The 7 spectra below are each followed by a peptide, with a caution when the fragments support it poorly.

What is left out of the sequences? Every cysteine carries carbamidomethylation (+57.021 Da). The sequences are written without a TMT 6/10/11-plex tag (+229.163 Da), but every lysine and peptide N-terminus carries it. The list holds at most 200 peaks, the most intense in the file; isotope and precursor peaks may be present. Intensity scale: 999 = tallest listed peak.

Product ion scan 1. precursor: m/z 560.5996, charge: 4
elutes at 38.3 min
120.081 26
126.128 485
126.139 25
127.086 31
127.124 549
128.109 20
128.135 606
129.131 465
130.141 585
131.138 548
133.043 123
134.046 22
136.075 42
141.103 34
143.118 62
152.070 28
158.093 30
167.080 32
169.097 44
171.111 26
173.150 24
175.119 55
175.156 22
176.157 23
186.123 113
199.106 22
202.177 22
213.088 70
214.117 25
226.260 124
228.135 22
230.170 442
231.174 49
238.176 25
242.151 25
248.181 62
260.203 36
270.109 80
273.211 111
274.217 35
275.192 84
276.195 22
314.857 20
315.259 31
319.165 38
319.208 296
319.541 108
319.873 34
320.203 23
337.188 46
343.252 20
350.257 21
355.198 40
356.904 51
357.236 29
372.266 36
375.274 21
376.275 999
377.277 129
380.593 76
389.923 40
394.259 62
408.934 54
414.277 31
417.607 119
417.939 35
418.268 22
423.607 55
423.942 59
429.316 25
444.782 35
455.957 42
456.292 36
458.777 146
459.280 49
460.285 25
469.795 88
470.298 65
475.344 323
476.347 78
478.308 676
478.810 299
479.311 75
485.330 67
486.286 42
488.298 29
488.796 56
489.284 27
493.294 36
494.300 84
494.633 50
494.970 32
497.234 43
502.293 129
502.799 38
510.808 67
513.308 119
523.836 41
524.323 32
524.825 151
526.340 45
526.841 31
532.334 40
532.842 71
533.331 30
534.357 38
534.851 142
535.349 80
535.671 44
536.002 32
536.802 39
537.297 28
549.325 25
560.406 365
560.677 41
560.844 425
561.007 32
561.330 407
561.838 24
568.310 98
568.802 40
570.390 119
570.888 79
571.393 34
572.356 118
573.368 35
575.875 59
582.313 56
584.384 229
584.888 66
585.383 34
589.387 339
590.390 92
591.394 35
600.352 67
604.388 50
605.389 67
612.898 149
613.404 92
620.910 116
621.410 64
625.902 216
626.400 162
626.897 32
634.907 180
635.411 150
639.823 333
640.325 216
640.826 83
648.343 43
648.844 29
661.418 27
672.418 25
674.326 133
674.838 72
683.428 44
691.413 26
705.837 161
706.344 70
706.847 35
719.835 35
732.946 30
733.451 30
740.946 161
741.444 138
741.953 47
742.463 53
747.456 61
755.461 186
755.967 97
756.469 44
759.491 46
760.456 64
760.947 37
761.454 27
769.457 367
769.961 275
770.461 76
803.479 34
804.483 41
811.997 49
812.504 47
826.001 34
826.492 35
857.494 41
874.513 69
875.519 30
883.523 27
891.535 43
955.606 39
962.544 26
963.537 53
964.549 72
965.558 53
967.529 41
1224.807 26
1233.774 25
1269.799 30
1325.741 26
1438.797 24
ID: RKPDIVTPN[Deamidated]GLNVK - high, 99%
Calculated mass: 2238.3668 Da; Precursor error: +1.1 ppm; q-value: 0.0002
Ion assignments: 376.275 is y1, 475.344 is y2, 238.176 is y2++, 589.387 is y3, 759.491 is y5, 874.513 is y6, 486.286 is y7++, 372.266 is b2++, 955.606 is b4, 478.308 is b4++, 319.208 is b4+++, 534.851 is b5++, 356.904 is b5+++, 584.384 is b6++, 389.923 is b6+++, 634.907 is b7++, 423.607 is b7+++, 683.428 is b8++, 455.957 is b8+++, 740.946 is b9++, 494.300 is b9+++, 769.457 is b10++, 513.308 is b10+++, 826.001 is b11++, 572.356 is y3-NH3, 742.463 is y5-NH3, 857.494 is y6-NH3, 469.795 is b4-NH3++, 526.340 is b5-NH3++, 575.875 is b6-NH3++, 625.902 is b7-H2O++, 760.456 is b10-H2O++, 760.947 is b10-NH3++, 143.118 is GL-CO internal, 171.111 is GL internal, 186.123 is NV-CO internal, 199.106 is TP internal, 213.088 is PD internal, 214.117 is NV internal, 228.135 is LN internal, 270.109 is PN[Deamidated]G internal, 497.234 is PN[Deamidated]GLN internal, 230.170 is cleaved tag, 126.128 is reporter, 127.124 is reporter, 128.135 is reporter, 129.131 is reporter, 130.141 is reporter, 131.138 is reporter, 231.174 is cleaved tag 13C, 319.541 is b4+++ 13C, 319.873 is b4+++ 13C2, 357.236 is b5+++ 13C, 377.277 is y1 13C, 423.942 is b7+++ 13C, 456.292 is b8+++ 13C, 470.298 is b4-NH3++ 13C, 476.347 is y2 13C, 478.810 is b4++ 13C, 479.311 is b4++ 13C2, 494.633 is b9+++ 13C, 494.970 is b9+++ 13C2, 526.841 is b5-NH3++ 13C, 535.349 is b5++ 13C, 584.888 is b6++ 13C, 590.390 is y3 13C, 591.394 is y3 13C2, 626.400 is b7-H2O++ 13C, 626.897 is b7-H2O++ 13C2, 635.411 is b7++ 13C, 741.444 is b9++ 13C, 761.454 is b10-NH3++ 13C, 769.961 is b10++ 13C, 770.461 is b10++ 13C2, 875.519 is y6 13C

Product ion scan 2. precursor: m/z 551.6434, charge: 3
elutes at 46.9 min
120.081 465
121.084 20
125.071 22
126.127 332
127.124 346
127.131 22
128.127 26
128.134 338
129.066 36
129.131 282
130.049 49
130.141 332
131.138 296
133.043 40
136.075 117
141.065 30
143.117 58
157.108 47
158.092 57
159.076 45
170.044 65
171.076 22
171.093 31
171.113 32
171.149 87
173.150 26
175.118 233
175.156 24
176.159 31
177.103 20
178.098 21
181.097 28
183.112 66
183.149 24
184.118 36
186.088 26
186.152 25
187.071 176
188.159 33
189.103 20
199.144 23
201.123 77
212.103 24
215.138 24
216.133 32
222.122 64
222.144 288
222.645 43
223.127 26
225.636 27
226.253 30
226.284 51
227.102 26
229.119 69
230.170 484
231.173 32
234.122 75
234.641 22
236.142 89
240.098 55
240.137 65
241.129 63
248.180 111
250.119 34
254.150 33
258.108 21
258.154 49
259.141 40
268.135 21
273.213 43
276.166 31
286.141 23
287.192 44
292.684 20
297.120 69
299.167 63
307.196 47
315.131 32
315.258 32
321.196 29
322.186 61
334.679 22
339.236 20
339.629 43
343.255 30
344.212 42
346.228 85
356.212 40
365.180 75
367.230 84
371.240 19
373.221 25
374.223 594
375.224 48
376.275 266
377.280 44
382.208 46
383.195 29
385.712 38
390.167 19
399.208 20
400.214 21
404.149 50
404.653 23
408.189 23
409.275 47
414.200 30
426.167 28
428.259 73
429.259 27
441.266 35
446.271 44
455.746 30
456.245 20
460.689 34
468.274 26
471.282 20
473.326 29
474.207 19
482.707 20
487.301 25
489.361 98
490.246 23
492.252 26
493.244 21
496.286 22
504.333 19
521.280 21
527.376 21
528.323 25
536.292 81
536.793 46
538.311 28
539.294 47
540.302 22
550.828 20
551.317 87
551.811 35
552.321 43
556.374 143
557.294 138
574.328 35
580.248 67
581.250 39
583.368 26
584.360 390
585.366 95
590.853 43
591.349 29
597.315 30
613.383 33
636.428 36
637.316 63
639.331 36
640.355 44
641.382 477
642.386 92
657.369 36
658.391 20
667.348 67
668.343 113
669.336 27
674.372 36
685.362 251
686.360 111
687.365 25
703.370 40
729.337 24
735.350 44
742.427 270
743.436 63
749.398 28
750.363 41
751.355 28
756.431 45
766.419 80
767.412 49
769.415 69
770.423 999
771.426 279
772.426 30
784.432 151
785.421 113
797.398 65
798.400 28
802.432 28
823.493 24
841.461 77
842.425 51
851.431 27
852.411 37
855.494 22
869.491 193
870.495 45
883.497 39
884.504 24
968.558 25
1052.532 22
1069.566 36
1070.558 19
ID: GSPLGEVVE[Dehydrated]QGITR - medium, 70%; GSPLGEVVEQGIT[Dehydrated]R - very low, 20%
Ion assignments for the leading candidate: 175.118 is y1, 276.166 is y2, 446.271 is y4, 574.328 is y5, 685.362 is y6, 784.432 is y7, 883.497 is y8, 1069.566 is y10, 640.355 is y12++, 456.245 is y13+++, 287.192 is b1, 374.223 is b2, 584.360 is b4, 641.382 is b5, 770.423 is b6, 869.491 is b7, 968.558 is b8, 157.108 is y1-H2O, 158.092 is y1-NH3, 258.154 is y2-H2O, 259.141 is y2-NH3, 371.240 is y3-H2O, 428.259 is y4-H2O, 667.348 is y6-H2O, 766.419 is y7-H2O, 1052.532 is y10-NH3, 356.212 is b2-H2O, 346.228 is a2, 613.383 is a5, 742.427 is a6, 143.117 is LG-CO internal, 159.076 is GE-CO internal, 171.113 is LG internal, 171.149 is VV-CO internal, 186.088 is QG internal, 187.071 is GE internal, 199.144 is VV internal, 201.123 is EV-CO internal, 212.103 is E[Dehydrated]Q-CO internal, 215.138 is IT internal, 229.119 is EV internal, 240.098 is E[Dehydrated]Q internal, 286.141 is GEV internal, 297.120 is E[Dehydrated]QG internal, 230.170 is cleaved tag, 126.127 is reporter, 127.124 is reporter, 127.131 is reporter, 128.127 is reporter, 128.134 is reporter, 129.131 is reporter, 130.141 is reporter, 131.138 is reporter, 231.173 is cleaved tag 13C, 375.224 is b2 13C, 429.259 is y4-H2O 13C, 585.366 is b4 13C, 642.386 is b5 13C, 686.360 is y6 13C, 687.365 is y6 13C2, 743.436 is a6 13C, 771.426 is b6 13C, 772.426 is b6 13C2, 870.495 is b7 13C, 884.504 is y8 13C

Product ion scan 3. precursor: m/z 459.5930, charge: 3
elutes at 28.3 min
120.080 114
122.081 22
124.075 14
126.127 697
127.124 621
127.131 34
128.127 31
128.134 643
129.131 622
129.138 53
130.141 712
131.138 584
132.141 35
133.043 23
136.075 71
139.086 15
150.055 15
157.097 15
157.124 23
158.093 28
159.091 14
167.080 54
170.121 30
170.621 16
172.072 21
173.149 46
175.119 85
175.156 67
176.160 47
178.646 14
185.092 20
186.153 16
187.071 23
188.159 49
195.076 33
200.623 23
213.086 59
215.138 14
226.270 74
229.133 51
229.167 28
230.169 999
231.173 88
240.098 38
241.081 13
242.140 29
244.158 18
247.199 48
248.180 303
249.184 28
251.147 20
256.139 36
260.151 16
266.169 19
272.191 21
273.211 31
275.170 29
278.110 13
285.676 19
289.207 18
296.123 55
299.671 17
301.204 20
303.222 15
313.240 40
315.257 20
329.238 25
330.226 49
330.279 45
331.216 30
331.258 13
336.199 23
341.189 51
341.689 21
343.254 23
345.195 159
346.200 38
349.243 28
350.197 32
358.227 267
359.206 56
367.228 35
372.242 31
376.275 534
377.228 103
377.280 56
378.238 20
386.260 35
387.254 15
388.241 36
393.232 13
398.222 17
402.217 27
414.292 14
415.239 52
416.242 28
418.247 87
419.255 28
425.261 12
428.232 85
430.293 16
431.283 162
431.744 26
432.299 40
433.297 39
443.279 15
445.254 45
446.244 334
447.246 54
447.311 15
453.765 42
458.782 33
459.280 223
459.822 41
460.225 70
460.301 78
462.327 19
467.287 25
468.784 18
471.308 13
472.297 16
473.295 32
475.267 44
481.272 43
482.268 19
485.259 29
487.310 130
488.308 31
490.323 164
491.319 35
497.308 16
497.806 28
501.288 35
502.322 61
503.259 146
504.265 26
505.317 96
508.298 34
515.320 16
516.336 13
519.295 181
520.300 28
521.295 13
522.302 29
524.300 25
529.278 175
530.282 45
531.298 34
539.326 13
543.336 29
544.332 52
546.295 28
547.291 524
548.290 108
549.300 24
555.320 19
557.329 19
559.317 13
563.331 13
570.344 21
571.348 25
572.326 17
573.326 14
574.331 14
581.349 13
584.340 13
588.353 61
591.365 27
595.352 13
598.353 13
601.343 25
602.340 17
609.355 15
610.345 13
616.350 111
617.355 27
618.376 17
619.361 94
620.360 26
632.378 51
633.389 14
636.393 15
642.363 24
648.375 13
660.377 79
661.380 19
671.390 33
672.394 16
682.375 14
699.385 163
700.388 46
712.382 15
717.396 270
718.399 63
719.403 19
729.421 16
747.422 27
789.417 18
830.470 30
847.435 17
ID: DTTLET[Dehydrated]EK - fairly high, 85%
Calculated mass: 1375.7601 Da; Precursor error: -2.1 ppm
Ion assignments: 376.275 is y1, 505.317 is y2, 588.353 is y3, 717.396 is y4, 359.206 is y4++, 345.195 is b1, 446.244 is b2, 547.291 is b3, 660.377 is b4, 789.417 is b5, 487.310 is y2-H2O, 244.158 is y2-H2O++, 570.344 is y3-H2O, 285.676 is y3-H2O++, 699.385 is y4-H2O, 350.197 is y4-H2O++, 428.232 is b2-H2O, 529.278 is b3-H2O, 642.363 is b4-H2O, 418.247 is a2, 519.295 is a3, 632.378 is a4, 230.169 is cleaved tag, 126.127 is reporter, 127.124 is reporter, 127.131 is reporter, 128.127 is reporter, 128.134 is reporter, 129.131 is reporter, 129.138 is reporter, 130.141 is reporter, 131.138 is reporter, 132.141 is reporter 13C, 231.173 is cleaved tag 13C, 346.200 is b1 13C, 377.280 is y1 13C, 419.255 is a2 13C, 447.246 is b2 13C, 488.308 is y2-H2O 13C, 520.300 is a3 13C, 530.282 is b3-H2O 13C, 548.290 is b3 13C, 661.380 is b4 13C, 700.388 is y4-H2O 13C, 718.399 is y4 13C, 719.403 is y4 13C2

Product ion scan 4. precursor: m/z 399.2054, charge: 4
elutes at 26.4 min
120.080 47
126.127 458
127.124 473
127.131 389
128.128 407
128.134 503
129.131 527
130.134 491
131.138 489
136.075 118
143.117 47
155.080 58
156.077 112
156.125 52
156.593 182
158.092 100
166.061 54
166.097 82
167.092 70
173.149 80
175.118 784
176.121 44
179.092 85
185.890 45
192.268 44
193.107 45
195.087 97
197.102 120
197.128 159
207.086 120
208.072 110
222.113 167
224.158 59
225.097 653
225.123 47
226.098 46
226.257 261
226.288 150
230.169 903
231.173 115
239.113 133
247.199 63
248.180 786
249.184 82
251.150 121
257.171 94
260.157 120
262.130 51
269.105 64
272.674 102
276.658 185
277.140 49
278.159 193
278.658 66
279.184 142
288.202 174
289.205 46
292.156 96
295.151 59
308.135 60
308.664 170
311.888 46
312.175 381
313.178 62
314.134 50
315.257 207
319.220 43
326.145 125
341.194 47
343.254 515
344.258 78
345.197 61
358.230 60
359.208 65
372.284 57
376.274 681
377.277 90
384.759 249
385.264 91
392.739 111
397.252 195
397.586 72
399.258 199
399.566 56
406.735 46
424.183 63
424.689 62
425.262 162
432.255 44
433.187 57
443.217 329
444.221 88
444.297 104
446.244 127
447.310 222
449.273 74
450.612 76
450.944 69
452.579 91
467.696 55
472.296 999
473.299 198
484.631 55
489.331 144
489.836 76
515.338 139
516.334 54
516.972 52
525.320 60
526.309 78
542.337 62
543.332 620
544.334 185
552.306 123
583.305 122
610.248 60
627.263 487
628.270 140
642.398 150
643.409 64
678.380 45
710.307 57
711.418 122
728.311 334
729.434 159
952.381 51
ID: LEAVSHTS[Dehydrated]DMHR - low, 60%; LEAVSHTSD[Dehydrated]MHR - very low, 30%
Ion assignments for the leading candidate: 175.118 is y1, 312.175 is y2, 156.593 is y2++, 443.217 is y3, 222.113 is y3++, 627.263 is y5, 314.134 is y5++, 728.311 is y6, 433.187 is y7++, 343.254 is b1, 472.296 is b2, 543.332 is b3, 642.398 is b4, 729.434 is b5, 158.092 is y1-NH3, 295.151 is y2-NH3, 610.248 is y5-NH3, 710.307 is y6-H2O, 424.183 is y7-H2O++, 467.696 is y8-H2O++, 525.320 is b3-H2O, 711.418 is b5-H2O, 315.257 is a1, 444.297 is a2, 515.338 is a3, 308.135 is HTS[Dehydrated] internal, 326.145 is SHT internal, 230.169 is cleaved tag, 126.127 is reporter, 127.124 is reporter, 127.131 is reporter, 128.128 is reporter, 128.134 is reporter, 129.131 is reporter, 130.134 is reporter, 131.138 is reporter, 176.121 is y1 13C, 231.173 is cleaved tag 13C, 313.178 is y2 13C, 344.258 is b1 13C, 444.221 is y3 13C, 473.299 is b2 13C, 544.334 is b3 13C, 628.270 is y5 13C

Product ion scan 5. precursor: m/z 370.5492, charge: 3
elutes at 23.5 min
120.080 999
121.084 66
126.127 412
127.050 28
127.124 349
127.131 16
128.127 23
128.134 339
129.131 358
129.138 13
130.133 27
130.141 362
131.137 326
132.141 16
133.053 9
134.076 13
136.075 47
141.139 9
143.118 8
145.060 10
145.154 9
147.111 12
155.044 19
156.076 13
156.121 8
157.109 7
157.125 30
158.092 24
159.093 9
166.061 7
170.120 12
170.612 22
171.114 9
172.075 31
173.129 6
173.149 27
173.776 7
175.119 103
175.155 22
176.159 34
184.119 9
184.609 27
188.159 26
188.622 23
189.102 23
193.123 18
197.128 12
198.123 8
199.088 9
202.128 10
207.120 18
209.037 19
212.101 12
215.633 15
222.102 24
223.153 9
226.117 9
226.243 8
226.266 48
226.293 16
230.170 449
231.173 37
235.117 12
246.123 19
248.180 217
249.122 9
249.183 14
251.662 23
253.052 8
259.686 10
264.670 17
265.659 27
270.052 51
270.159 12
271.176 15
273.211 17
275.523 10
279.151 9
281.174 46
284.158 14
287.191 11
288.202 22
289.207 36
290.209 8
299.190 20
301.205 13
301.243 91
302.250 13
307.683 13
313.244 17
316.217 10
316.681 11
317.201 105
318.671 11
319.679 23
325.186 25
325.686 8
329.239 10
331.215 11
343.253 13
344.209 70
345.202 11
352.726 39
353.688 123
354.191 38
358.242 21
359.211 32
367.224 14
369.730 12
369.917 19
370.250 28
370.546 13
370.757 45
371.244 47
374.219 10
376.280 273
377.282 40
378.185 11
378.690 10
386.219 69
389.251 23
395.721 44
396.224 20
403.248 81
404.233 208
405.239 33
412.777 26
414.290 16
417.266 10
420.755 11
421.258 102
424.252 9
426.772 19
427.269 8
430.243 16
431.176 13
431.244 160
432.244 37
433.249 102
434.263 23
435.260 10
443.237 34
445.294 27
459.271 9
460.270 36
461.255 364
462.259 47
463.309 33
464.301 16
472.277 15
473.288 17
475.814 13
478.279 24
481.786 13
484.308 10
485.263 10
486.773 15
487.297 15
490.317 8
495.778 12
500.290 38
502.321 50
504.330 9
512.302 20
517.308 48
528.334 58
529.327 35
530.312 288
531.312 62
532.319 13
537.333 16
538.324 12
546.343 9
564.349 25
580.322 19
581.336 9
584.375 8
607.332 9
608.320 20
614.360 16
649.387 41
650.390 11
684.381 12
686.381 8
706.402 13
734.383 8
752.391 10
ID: SSGFS[Dehydrated]GK - fairly high, 85%
Calculated mass: 1108.6283 Da; Precursor error: -2.2 ppm; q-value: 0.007
Ion assignments: 376.280 is y1, 502.321 is y3, 251.662 is y3++, 649.387 is y4, 706.402 is y5, 317.201 is b1, 404.233 is b2, 461.255 is b3, 608.320 is b4, 484.308 is y3-H2O, 316.681 is y4-NH3++, 386.219 is b2-H2O, 443.237 is b3-H2O, 289.207 is a1, 370.546 is precursor+++, 120.080 is imm F, 230.170 is cleaved tag, 126.127 is reporter, 127.124 is reporter, 127.131 is reporter, 128.127 is reporter, 128.134 is reporter, 129.131 is reporter, 129.138 is reporter, 130.133 is reporter, 130.141 is reporter, 131.137 is reporter, 121.084 is imm F 13C, 132.141 is reporter 13C, 231.173 is cleaved tag 13C, 290.209 is a1 13C, 377.282 is y1 13C, 405.239 is b2 13C, 462.259 is b3 13C, 650.390 is y4 13C

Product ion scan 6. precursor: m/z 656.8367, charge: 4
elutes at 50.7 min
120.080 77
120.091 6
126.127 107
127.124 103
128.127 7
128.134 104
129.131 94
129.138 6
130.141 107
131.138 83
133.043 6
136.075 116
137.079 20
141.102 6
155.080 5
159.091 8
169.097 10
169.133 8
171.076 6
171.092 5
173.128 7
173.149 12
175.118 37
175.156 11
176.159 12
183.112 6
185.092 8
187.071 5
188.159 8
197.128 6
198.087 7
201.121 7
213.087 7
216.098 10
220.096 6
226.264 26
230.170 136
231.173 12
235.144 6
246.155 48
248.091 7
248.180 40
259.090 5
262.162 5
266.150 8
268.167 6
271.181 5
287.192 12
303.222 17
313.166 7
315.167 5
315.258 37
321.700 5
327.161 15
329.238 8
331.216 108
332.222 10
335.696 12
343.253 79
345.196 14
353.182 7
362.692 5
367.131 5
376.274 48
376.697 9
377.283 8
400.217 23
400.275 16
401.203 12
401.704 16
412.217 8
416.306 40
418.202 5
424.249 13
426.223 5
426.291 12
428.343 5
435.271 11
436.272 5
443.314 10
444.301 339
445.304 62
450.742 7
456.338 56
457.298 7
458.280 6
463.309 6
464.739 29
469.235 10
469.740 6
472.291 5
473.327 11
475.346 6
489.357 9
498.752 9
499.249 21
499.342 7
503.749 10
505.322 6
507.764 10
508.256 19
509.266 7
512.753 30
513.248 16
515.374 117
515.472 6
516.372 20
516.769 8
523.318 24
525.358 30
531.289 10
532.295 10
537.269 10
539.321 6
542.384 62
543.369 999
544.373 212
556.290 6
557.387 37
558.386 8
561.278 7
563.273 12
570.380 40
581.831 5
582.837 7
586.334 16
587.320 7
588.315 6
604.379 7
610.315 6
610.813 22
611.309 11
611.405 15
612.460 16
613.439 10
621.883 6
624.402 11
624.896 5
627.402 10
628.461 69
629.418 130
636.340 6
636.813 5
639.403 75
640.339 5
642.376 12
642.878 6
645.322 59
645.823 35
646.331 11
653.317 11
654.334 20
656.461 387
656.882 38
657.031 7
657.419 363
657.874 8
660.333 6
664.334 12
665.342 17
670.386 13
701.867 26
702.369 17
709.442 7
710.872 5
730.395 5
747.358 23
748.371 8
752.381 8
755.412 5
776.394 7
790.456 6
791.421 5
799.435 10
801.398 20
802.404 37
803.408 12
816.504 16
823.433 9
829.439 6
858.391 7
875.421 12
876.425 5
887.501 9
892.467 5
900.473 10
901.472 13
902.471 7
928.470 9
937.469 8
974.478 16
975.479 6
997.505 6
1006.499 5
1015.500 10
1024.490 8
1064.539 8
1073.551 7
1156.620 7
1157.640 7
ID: N[Deamidated]GNHVANSPVSIMVVQSEIGDAR - fairly high, 85%
Calculated mass: 2623.3227 Da; Precursor error: -1.9 ppm; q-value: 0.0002
Ion assignments: 175.118 is y1, 246.155 is y2, 418.202 is y4, 531.289 is y5, 266.150 is y5++, 660.333 is y6, 747.358 is y7, 875.421 is y8, 974.478 is y9, 1073.551 is y10, 345.196 is b1, 653.317 is b4, 327.161 is b4++, 752.381 is b5, 376.697 is b5++, 823.433 is b6, 412.217 is b6++, 937.469 is b7, 469.235 is b7++, 1024.490 is b8, 512.753 is b8++, 561.278 is b9++, 610.813 is b10++, 654.334 is b11++, 710.872 is b12++, 776.394 is b13++, 858.391 is y8-NH3, 928.470 is y18-NH3++, 1006.499 is b8-H2O, 503.749 is b8-H2O++, 645.322 is b11-H2O++, 701.867 is b12-H2O++, 230.170 is cleaved tag, 126.127 is reporter, 127.124 is reporter, 128.127 is reporter, 128.134 is reporter, 129.131 is reporter, 129.138 is reporter, 130.141 is reporter, 131.138 is reporter, 231.173 is cleaved tag 13C, 469.740 is b7++ 13C, 611.309 is b10++ 13C, 645.823 is b11-H2O++ 13C, 646.331 is b11-H2O++ 13C2, 702.369 is b12-H2O++ 13C, 876.425 is y8 13C, 975.479 is y9 13C

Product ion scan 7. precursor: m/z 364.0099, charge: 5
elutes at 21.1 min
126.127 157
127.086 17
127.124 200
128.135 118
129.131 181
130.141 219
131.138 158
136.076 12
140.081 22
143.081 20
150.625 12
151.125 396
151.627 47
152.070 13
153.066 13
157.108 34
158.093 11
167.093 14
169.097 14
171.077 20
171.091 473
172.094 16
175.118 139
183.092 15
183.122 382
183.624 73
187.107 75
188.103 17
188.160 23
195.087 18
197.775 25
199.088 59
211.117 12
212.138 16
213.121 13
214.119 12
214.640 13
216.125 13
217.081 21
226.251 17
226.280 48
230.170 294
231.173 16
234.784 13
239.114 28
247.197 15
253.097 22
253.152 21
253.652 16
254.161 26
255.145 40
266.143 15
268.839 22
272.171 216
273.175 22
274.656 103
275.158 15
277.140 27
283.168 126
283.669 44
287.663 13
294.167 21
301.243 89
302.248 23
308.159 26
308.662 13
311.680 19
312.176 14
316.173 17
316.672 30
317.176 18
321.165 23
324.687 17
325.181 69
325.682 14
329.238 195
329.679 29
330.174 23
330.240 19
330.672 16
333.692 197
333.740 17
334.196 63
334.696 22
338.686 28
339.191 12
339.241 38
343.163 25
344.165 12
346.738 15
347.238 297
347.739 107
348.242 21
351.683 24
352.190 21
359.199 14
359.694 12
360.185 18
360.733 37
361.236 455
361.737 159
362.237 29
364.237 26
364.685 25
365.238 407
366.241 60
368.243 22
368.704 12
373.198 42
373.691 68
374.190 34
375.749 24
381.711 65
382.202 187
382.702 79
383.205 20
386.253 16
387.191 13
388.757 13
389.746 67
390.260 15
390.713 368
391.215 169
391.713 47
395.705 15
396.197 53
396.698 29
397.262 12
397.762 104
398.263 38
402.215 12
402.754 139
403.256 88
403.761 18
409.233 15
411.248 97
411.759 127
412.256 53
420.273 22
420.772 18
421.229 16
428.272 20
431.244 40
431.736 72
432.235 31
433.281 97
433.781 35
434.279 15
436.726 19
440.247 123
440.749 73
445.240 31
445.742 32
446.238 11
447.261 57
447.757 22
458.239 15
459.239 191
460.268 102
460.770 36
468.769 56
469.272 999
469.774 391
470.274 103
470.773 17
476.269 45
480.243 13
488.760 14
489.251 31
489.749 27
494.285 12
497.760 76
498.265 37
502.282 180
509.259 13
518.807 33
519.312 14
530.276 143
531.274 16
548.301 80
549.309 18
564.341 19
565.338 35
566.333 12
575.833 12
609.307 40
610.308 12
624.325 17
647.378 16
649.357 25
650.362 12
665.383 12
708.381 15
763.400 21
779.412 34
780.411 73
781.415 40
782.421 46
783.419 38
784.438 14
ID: ARVYTDVNTHRPR via the M+2 peak - fairly high, 90%
Calculated mass: 1812.9910 Da; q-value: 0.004
Ion assignments: 175.118 is y1, 272.171 is y2, 428.272 is y3, 214.640 is y3++, 283.168 is y4++, 333.692 is y5++, 390.713 is y6++, 440.247 is y7++, 497.760 is y8++, 157.108 is y1-H2O, 158.093 is y1-NH3, 254.161 is y2-H2O, 255.145 is y2-NH3, 411.248 is y3-NH3, 548.301 is y4-NH3, 274.656 is y4-NH3++, 649.357 is y5-NH3, 324.687 is y5-H2O++, 325.181 is y5-NH3++, 763.400 is y6-NH3, 381.711 is y6-H2O++, 382.202 is y6-NH3++, 431.244 is y7-H2O++, 431.736 is y7-NH3++, 488.760 is y8-H2O++, 489.251 is y8-NH3++, 509.259 is NTHR internal, 136.076 is imm Y, 230.170 is cleaved tag, 126.127 is reporter, 127.124 is reporter, 128.135 is reporter, 129.131 is reporter, 130.141 is reporter, 131.138 is reporter, 231.173 is cleaved tag 13C, 273.175 is y2 13C, 275.158 is y4-NH3++ 13C, 283.669 is y4++ 13C, 325.682 is y5-NH3++ 13C, 334.196 is y5++ 13C, 334.696 is y5++ 13C2, 382.702 is y6-NH3++ 13C, 383.205 is y6-NH3++ 13C2, 391.215 is y6++ 13C, 391.713 is y6++ 13C2, 432.235 is y7-NH3++ 13C, 440.749 is y7++ 13C, 489.749 is y8-NH3++ 13C, 498.265 is y8++ 13C, 549.309 is y4-NH3 13C, 650.362 is y5-NH3 13C

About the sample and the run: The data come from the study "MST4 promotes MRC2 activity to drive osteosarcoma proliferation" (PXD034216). The biological source of the sample is Homo sapiens. Sample details: strain: SaOS-2; material: osteosarcoma cells; tmt mix: MST4 overexpression and empty vector control, three replicates each. The protease here was trypsin. The measurements used Orbitrap Fusion as the mass spectrometer and HCD for fragmentation.